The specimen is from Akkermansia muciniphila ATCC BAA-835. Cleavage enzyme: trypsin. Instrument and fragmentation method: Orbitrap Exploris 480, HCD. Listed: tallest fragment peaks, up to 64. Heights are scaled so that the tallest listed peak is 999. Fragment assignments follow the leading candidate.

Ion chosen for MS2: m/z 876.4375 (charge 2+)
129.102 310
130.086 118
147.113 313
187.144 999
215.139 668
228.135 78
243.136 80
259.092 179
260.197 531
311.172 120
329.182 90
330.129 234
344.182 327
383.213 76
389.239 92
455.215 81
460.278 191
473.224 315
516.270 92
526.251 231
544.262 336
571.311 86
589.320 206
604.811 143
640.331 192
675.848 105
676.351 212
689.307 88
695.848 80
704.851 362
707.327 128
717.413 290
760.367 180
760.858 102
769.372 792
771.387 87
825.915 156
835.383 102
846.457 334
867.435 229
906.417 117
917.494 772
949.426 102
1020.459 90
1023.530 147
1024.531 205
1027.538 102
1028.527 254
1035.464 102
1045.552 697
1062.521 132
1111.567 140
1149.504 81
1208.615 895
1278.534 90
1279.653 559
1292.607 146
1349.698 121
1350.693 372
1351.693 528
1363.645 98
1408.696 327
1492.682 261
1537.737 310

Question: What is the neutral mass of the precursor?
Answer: 1750.860 Da, the result of (m/z minus 1.00728) times 2.

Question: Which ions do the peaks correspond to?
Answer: 147.113 = y1, 260.197 = y2, 389.239 = y3, 460.278 = y4, 589.320 = y5, 717.413 = y6, 846.457 = y7, 917.494 = y8, 1045.552 = y9, 1208.615 = y10, 604.811 = y10++, 1279.653 = y11, 640.331 = y11++, 1408.696 = y12, 704.851 = y12++, 1537.737 = y13, 769.372 = y13++, 825.915 = y14++, 215.139 = b2, 344.182 = b3, 473.224 = b4, 544.262 = b5, 707.327 = b6, 835.383 = b7, 906.417 = b8, 1035.464 = b9, 1292.607 = b11, 1363.645 = b12, 1492.682 = b13, 129.102 = y1-H2O, 130.086 = y1-NH3, 571.311 = y5-H2O, 1027.538 = y9-H2O, 1028.527 = y9-NH3, 695.848 = y12-H2O++, 760.367 = y13-H2O++, 760.858 = y13-NH3++, 455.215 = b4-H2O, 526.251 = b5-H2O, 187.144 = a2, 516.270 = a5, 867.435 = p-H2O++, 243.136 = int. LE, 259.092 = int. EE, 311.172 = int. AEK-H2O, 329.182 = int. AEK, 330.129 = int. EEA

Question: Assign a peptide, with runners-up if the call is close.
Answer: TLEEAYQAEKEAELK (firm, 99%)

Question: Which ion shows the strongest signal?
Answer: It is a2 at m/z 187.144: the first 2 residues (TL), charge 1+, minus CO.

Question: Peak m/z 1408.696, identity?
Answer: The peak at m/z 1408.696 belongs to y12, i.e. the last 12 residues (EAYQAEKEAELK), charge 1+.